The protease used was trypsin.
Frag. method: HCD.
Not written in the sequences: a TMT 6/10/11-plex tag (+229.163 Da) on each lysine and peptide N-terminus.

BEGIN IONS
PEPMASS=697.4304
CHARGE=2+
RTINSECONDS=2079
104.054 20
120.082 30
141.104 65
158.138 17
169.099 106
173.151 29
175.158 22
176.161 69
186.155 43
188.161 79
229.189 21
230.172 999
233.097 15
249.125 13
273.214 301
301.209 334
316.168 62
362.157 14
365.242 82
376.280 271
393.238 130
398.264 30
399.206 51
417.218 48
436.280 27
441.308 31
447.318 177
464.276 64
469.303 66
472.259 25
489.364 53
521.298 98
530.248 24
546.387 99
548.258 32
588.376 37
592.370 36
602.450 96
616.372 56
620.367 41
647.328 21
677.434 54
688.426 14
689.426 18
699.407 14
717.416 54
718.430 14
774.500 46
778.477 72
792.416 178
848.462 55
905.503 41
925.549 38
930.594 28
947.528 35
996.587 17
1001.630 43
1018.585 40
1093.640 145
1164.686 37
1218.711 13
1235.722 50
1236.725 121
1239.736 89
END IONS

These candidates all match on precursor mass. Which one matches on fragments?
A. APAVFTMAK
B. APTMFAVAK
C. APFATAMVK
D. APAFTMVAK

Answer: D
b and y ions matched: 9 for A, 9 for B, 9 for C and 15 for D.

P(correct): 99%
Peak identities: y(1) (376.280), y(2) (447.318), y(3) (546.387), y(4) (677.434), y(5) (778.477), y(6) (925.549), y(7) (996.587), y(8) (1093.640), b(1) (301.209), b(2) (398.264), b(3) (469.303), b(4) (616.372), b(5) (717.416), b(6) (848.462), b(7) (947.528), b(5)-H2O (699.407), a(1) (273.214), a(3) (441.308), a(4) (588.376), a(5) (689.426), prec-H2O++ (688.426), PAF internal (316.168), PAFT internal (417.218), PAFTM internal (548.258), PAFTMV internal (647.328), immonium M (104.054), immonium F (120.082), tag ion (230.172)
Looks chimeric with: YAGVGDIIK/2 at m/z 697.43, with b(2) (464.276), y(2) (489.364), b(3) (521.298), y(3) (602.450), b(4) (620.367), y(5) (774.500), b(6) (792.416), b(7) (905.503), y(7) (930.594), y(8) (1001.630), b(8) (1018.585)